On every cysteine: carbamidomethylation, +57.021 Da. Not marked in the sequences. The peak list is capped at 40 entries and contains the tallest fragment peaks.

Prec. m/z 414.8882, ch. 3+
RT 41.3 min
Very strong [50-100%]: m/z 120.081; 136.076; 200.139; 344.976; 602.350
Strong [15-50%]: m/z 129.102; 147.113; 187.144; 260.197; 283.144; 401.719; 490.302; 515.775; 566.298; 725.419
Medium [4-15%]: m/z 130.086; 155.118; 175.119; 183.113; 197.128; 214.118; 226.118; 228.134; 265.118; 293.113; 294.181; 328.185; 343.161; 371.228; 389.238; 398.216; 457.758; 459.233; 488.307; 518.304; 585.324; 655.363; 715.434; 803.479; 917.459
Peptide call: FYEANKPVFK (high)
Modified residues: none | Chemical formula: C61H87N13O15 | Calculated mass: 1241.6445 Da | Precursor mass error: -1.4 ppm | Cleavages seen: 5 of 9 | Organism: Phaffia rhodozyma | Neutral mass: 1241.643 Da
Ions assigned: 120.081 = F immonium, 129.102 = y(1)-H2O, 130.086 = y(1)-NH3, 136.076 = Y immonium, 147.113 = y(1), 197.128 = y(3)^2, 283.144 = a(2), 294.181 = y(2), 457.758 = y(8)-H2O^2, 490.302 = y(4), 803.479 = y(7)
Likely also present: NLNVELK (2+, m/z 415.24): 228.134 = b(2), 260.197 = y(2), 389.238 = y(3), 488.307 = y(4), 602.350 = y(5), 715.434 = y(6)

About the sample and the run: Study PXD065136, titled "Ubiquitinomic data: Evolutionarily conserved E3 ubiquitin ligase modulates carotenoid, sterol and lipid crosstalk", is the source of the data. Source organism: Phaffia rhodozyma. Recorded for this sample: strain: CBS 6938; genotype: wild type; material: cells; time: 12 h culture; extract: K-ε-GG ubiquitin remnant peptide enrichment. Protein digestion was performed with trypsin. Run on Q Exactive HF-X, fragmented with HCD.